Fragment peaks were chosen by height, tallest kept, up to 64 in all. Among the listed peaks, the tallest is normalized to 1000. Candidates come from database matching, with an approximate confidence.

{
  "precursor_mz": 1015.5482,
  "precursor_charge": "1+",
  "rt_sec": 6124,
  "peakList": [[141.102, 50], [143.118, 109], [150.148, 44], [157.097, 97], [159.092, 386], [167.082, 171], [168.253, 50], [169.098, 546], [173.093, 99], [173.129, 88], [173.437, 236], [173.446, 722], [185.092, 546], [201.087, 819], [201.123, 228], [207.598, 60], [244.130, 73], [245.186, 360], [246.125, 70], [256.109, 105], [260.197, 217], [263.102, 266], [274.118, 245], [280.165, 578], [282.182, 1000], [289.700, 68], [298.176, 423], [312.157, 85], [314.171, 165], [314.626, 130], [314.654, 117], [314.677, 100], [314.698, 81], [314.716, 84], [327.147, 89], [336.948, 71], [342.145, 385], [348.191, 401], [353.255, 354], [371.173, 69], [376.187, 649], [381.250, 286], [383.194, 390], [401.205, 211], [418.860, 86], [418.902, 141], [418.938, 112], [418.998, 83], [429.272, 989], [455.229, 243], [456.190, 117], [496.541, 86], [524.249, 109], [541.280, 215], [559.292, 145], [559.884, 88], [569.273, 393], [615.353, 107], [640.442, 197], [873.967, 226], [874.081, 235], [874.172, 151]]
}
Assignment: AELSWPSIL (prob. 0.99)
Mods: none
Elemental formula: C48H74N10O14
Theoretical neutral mass: 1014.5386 Da
Precursor error: +2.3 ppm
Explained intensity: 33%
Bond coverage: 5 of 8
Organism: Homo sapiens
Explained peaks: 159.092 = imm. W; 173.093 = a2; 201.087 = b2; 245.186 = y2; 280.165 = int(PSI-H2O); 298.176 = int(PSI); 314.171 = b3; 371.173 = int(SWP); 383.194 = b4-H2O; 401.205 = b4; 429.272 = y4; 569.273 = b5-H2O; 615.353 = y5

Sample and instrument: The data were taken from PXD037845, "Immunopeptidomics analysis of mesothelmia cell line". Origin (species): Homo sapiens. Undigested sample; no protease applied. Measurements were performed with Orbitrap Fusion as the instrument.